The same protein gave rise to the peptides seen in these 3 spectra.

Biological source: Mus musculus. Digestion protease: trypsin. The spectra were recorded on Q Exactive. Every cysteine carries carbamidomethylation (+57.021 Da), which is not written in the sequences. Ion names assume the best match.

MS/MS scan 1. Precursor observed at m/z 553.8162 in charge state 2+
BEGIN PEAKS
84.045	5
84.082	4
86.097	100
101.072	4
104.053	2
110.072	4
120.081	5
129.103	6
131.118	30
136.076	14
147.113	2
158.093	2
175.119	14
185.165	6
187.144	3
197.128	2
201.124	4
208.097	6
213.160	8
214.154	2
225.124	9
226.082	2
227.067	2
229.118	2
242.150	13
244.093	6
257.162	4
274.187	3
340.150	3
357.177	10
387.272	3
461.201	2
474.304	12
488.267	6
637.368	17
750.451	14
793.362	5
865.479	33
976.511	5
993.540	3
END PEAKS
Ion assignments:
  86.097 immonium L/I
  865.479 y7
  637.368 y5
  175.119 y1
  750.451 y6
  136.076 immonium Y
  242.150 b2
  474.304 y4
  357.177 b3
  225.124 b2-NH3
  213.160 int(IV)
  185.165 int(IV-CO)
  244.093 int(QD)
  488.267 y8-H2O++
  976.511 y8-NH3
  84.045 immonium Q-NH3
  101.072 immonium Q
  201.124 int(SI)
  257.162 y2-NH3
  274.187 y2
  340.150 b3-NH3
  993.540 y8
  387.272 y3
  158.093 y1-NH3
  229.118 int(DL)
  214.154 a2
Call: LQDLYSIVR
Est. probability: 99%
Alternatives: -

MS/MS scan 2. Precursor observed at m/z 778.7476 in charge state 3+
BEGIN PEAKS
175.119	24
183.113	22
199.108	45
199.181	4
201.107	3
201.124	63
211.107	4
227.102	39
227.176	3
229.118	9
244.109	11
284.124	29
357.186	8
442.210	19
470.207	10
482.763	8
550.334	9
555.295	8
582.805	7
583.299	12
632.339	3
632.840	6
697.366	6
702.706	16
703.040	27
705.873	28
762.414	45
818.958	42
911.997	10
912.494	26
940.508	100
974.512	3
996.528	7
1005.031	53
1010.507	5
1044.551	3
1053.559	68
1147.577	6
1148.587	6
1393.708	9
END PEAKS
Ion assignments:
  940.508 y15++
  1053.559 y17++
  201.124 a2
  1005.031 y16++
  762.414 y12++
  199.108 int(PE-CO)
  818.958 y13++
  227.102 int(PE)
  284.124 int(PEG)
  705.873 y11++
  703.040 y17+++ iso1
  175.119 y1
  702.706 y17+++
  244.109 int(GW)
  470.207 int(PEGW)
  911.997 y14++
  1393.708 y11-NH3
  229.118 b2
  550.334 y4
  482.763 y7++
  357.186 int(AER)
  582.805 y9++
  697.366 y11-NH3++
  1148.587 y9-NH3 iso1
  1147.577 y9-NH3
  211.107 b2-H2O
  199.181 int(LI-CO)
  632.339 y10++
  227.176 int(LI)
  1044.551 y17-H2O++
Call: EVPEGWLIFVAEREELYVR
Est. probability: 99%
Alternatives: -

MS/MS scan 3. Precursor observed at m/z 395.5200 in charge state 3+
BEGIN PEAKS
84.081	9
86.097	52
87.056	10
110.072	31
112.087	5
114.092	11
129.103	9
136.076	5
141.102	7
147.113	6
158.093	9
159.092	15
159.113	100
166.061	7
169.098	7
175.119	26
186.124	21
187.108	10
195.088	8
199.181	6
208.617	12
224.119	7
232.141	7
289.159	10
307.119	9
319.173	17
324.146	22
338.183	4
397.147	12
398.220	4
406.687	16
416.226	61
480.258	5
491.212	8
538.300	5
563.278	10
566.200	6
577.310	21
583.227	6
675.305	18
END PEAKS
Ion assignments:
  159.113 a2
  416.226 y4
  110.072 immonium H
  175.119 y1
  324.146 int(WH)
  675.305 y7
  319.173 y3
  406.687 y8++
  159.092 immonium W
  397.147 int(HGSD)
  208.617 y4++
  187.108 b2
  158.093 y1-NH3
  195.088 int(HG)
  491.212 y9-NH3++
  232.141 y2
  169.098 b2-H2O
  112.087 immonium R-NH3
Call: SVWHGSDPSGR
Est. probability: 99%
Alternatives: -

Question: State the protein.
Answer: Collagen alpha-1(XVIII) chain (Col18a1, P39061).